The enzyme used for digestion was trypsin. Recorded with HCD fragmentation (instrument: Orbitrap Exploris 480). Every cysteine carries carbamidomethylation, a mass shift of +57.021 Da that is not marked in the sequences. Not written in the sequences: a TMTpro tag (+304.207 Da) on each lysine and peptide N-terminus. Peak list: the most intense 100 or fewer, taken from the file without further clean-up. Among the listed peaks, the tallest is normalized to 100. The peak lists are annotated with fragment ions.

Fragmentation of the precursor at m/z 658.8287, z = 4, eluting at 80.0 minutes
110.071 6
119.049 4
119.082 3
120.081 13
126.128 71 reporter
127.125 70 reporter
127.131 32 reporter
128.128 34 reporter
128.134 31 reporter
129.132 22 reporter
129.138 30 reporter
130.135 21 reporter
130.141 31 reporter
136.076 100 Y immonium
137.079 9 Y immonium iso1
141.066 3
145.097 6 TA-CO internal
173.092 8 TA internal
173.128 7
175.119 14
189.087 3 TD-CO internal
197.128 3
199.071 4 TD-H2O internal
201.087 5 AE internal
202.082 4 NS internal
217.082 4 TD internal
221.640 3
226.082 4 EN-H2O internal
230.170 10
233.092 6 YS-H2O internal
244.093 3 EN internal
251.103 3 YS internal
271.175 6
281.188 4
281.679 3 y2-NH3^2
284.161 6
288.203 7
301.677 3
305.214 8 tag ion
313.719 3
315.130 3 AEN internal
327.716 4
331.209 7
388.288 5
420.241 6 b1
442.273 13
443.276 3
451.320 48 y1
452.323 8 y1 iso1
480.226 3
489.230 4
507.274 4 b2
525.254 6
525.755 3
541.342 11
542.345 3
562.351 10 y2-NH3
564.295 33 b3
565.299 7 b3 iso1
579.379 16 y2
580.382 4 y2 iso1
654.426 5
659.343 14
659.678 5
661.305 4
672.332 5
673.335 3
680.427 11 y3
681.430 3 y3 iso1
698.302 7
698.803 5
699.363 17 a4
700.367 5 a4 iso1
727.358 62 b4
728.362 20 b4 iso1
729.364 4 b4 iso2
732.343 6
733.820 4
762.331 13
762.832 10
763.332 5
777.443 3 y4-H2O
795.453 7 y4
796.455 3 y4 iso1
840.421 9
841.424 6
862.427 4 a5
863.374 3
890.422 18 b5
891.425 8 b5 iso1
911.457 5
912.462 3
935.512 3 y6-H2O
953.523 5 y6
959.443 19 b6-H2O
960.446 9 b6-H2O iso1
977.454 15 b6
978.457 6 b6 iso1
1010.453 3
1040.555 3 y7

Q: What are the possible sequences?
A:
* DSGYYSLTAENSSGTDTQK	0.99

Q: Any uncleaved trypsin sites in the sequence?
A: Missed cleavages: none.